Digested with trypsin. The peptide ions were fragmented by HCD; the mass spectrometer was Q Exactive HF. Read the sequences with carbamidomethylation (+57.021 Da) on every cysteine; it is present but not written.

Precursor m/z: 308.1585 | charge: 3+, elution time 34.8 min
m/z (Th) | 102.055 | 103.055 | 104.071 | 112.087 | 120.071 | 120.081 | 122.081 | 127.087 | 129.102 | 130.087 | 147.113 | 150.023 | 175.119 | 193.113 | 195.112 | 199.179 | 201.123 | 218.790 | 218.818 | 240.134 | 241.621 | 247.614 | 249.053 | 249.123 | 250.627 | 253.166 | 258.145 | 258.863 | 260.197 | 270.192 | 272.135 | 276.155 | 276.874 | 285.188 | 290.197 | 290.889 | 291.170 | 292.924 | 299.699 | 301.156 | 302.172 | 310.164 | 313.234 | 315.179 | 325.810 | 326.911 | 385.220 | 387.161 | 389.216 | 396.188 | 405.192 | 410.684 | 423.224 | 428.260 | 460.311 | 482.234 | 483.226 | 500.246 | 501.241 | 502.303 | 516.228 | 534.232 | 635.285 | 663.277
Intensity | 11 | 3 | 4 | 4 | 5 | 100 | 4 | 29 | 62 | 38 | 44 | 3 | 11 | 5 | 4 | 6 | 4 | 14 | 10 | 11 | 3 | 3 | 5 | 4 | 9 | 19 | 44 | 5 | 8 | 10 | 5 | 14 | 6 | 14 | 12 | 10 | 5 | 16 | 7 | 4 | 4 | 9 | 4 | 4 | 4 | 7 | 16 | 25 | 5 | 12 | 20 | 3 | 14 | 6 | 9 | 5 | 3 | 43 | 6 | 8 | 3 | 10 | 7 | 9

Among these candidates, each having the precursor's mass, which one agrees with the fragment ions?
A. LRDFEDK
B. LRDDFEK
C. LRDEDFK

LRDDFEK, listed as B. Ion types: b and y; matched: 5 for A, 9 for B and 5 for C.

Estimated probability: 99%
Peak annotations: {"102.055": "immonium E", "112.087": "immonium R-NH3", "120.081": "immonium F", "127.087": "b2-NH3++", "129.102": "y1-H2O", "130.087": "y1-NH3", "147.113": "y1", "193.113": "b3++", "241.621": "b4-H2O++", "250.627": "b4++", "253.166": "b2-NH3", "258.145": "y2-H2O", "270.192": "b2", "272.135": "int RD", "276.155": "y2", "385.220": "b3", "387.161": "int RDD", "396.188": "y6-H2O++", "405.192": "y6++", "423.224": "y3", "482.234": "b4-H2O", "500.246": "b4", "534.232": "int RDDF"}